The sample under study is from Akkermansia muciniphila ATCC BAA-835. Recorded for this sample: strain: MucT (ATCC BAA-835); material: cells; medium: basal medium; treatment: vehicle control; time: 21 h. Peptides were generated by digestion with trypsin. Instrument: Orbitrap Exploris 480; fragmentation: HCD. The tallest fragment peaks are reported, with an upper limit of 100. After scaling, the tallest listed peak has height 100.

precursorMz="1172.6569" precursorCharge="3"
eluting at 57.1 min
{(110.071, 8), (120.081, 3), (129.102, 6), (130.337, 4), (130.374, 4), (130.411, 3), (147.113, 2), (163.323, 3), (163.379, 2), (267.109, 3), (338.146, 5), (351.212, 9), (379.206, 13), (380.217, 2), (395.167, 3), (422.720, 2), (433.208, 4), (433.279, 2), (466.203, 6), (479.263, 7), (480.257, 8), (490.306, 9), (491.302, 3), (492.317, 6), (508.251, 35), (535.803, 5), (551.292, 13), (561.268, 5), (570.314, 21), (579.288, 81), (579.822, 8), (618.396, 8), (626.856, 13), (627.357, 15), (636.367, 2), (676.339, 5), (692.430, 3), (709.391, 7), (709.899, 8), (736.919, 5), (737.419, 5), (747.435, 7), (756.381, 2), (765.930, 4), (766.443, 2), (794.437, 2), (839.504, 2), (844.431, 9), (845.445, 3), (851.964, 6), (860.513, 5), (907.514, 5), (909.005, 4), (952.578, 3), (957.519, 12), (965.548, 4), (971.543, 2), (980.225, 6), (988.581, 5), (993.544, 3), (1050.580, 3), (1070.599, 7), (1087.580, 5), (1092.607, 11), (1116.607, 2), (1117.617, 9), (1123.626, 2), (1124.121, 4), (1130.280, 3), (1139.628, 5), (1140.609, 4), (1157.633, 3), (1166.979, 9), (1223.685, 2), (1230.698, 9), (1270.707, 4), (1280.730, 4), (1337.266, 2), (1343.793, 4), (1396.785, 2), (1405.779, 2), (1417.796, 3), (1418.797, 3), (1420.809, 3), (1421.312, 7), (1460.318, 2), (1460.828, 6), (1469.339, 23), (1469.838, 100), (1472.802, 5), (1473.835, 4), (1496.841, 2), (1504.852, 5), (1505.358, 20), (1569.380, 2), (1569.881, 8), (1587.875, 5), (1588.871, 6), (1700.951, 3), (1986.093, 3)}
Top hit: LGAHEAPPAIISIFLGDLLDEIIEQIEKGGTKK (prob. 99%)
Calculated monoisotopic mass: 3514.9287 Da
Mass error: +5.7 ppm
Cleavages seen: 25 of 32
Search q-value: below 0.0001
From protein: Glutamine synthetase catalytic region (Amuc_1258, B2URJ8)
Residues: 393-425
What each peak is: {"110.071": "H immonium", "120.081": "F immonium", "129.102": "y1-H2O", "147.113": "y1", "267.109": "internal HE", "338.146": "internal AHE", "351.212": "a4", "379.206": "b4", "395.167": "internal GAHE", "422.720": "b9²⁺", "433.208": "internal FLGD", "433.279": "y4", "479.263": "b10²⁺", "480.257": "a5", "490.306": "y5", "492.317": "internal PPAII", "508.251": "b5", "535.803": "b11²⁺", "551.292": "a6", "561.268": "b6-H2O", "570.314": "b12-H2O²⁺", "579.288": "b6", "618.396": "y6", "626.856": "b13-H2O²⁺", "627.357": "b13-H2O²⁺ 13C", "676.339": "b7", "709.391": "b14²⁺", "709.899": "b14²⁺ 13C", "736.919": "y13²⁺", "737.419": "y13²⁺ 13C", "747.435": "y7", "765.930": "b15²⁺", "794.437": "b16²⁺", "844.431": "b9", "851.964": "b17²⁺", "860.513": "y8", "907.514": "y16²⁺", "957.519": "b10", "971.543": "y9-NH3", "988.581": "y9", "993.544": "y18²⁺", "1070.599": "b11", "1117.617": "y10", "1123.626": "y20²⁺", "1124.121": "y20²⁺ 13C", "1139.628": "b12-H2O", "1157.633": "b12", "1166.979": "parent-NH3³⁺", "1223.685": "y22²⁺", "1230.698": "y11", "1270.707": "b13", "1343.793": "y12", "1417.796": "b14", "1418.797": "b14 13C", "1420.809": "y26²⁺", "1421.312": "y26²⁺ 13C", "1460.318": "y27-H2O²⁺", "1460.828": "y27-NH3²⁺", "1469.339": "y27²⁺", "1504.852": "y28²⁺", "1569.380": "y29²⁺", "1569.881": "b16-H2O", "1587.875": "b16", "1588.871": "b16 13C", "1700.951": "y15", "1986.093": "y18"}